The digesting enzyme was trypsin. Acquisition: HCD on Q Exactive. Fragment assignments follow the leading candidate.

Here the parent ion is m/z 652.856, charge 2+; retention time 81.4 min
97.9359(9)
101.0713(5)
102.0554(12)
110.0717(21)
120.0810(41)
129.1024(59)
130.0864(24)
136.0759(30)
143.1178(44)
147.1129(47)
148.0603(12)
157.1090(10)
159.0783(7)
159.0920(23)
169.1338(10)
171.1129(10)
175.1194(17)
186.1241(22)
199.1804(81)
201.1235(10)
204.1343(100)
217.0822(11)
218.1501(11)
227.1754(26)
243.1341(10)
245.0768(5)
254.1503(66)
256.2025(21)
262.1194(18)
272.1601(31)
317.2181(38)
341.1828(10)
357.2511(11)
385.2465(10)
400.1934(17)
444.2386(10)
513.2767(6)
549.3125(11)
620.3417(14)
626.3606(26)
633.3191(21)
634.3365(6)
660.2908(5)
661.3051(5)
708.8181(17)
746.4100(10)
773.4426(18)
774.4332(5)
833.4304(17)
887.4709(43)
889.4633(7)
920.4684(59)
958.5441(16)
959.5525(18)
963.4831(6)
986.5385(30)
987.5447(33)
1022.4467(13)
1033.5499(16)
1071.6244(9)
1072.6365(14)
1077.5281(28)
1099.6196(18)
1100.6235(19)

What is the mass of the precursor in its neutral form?
Take the m/z, subtract 1.00728, multiply what remains by 2, and you get 1303.697 Da.

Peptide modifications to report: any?
No.

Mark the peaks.
102.0554 [imm. E] | 129.1024 [y(1)-H2O] | 130.0864 [y(1)-NH3] | 147.1129 [y(1)] | 159.0783 [b(2)] | 201.1235 [y(2)-NH3] | 218.1501 [y(2)] | 254.1503 [b(3)-H2O] | 272.1601 [b(3)] | 357.2511 [a(4)] | 385.2465 [b(4)] | 633.3191 [y(6)] | 746.4100 [y(7)] | 833.4304 [y(8)] | 920.4684 [y(9)] | 1033.5499 [y(10)]

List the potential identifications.
1) ASLISSLANETAK (confidence 0.99)
Probably mixed in: RQDIIFNVIGK (2+), giving 204.1343 [y(2)] | 317.2181 [y(3)] | 400.1934 [b(3)] | 513.2767 [b(4)] | 626.3606 [b(5)] | 887.4709 [b(7)] | 986.5385 [b(8)] | 1099.6196 [b(9)]